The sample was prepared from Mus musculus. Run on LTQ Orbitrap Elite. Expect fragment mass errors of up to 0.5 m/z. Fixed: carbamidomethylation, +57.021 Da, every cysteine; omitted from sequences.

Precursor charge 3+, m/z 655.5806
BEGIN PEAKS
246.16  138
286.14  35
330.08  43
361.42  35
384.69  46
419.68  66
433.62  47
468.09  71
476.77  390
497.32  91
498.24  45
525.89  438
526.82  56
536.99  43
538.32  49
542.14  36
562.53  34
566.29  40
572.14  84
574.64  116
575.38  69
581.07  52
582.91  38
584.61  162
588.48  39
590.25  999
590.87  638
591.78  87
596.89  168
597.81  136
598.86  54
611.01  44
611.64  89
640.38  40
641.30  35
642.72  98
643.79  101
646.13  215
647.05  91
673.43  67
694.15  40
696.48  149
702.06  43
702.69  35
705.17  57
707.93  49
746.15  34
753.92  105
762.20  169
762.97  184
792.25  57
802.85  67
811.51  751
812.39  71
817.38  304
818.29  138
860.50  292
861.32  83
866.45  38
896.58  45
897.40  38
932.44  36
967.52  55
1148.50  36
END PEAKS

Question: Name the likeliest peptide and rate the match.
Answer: RES(+79.97)RQES(+79.97)DPEDDDVK
Confidence: very high, 99%

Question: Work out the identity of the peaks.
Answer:
- 811.51: b13-H3PO4++
- 525.89: b8-H3PO4++
- 817.38: y7
- 860.50: b13++
- 696.48: b11-H3PO4++
- 818.29: y7 isotope
- 246.16: y2
- 574.64: b8++ or b9-H3PO4++
- 753.92: b12-H3PO4++
- 497.32: b11+++
- 468.09: b7-H3PO4++
- 802.85: b12++
- 707.93: y12-H3PO4++
- 384.69: b6-H3PO4++
- 866.45: b6
- 932.44: y8
- 1148.50: b8
- 286.14: b2

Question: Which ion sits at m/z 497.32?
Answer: What appears at m/z 497.32 is b11+++, namely the first 11 residues (RESRQESDPED), charge 3+.